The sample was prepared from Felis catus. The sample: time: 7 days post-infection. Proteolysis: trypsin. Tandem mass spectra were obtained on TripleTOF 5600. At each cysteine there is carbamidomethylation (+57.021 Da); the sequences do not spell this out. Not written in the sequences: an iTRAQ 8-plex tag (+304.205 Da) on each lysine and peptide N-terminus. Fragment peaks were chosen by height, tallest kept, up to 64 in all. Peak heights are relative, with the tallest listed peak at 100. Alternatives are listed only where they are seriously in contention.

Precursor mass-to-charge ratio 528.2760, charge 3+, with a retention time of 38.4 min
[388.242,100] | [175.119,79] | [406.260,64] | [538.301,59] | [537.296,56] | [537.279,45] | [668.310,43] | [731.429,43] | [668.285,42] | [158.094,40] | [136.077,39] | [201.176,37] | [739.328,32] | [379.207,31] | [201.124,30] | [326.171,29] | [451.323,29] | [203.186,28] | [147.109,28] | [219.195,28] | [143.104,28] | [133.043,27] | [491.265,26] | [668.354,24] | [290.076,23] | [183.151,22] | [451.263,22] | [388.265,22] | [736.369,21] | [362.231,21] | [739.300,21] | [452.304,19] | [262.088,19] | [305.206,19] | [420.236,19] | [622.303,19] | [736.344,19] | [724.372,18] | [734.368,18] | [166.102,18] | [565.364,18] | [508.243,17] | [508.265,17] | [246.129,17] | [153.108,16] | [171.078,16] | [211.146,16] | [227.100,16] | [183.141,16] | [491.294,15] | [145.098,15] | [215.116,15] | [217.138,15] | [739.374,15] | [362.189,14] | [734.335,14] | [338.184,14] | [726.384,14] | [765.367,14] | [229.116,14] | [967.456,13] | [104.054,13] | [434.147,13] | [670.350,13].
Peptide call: TPLDLACEFGR (0.99)
Monoisotopic mass: 1581.8128 Da | Error: -4.2 ppm | Intensity explained: 26% | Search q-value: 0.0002 | Observed mass: 1581.806 Da | Stretches of unproven order: P2-D4, F9-G10
What each peak is:
175.119 y1
406.260 b1
731.429 b4
668.285 y5
158.094 y1-NH3
739.328 y6
379.207 y3
326.171 internal PLD
133.043 immonium C(cam)
508.243 y4
215.116 y2-NH3
362.189 y3-NH3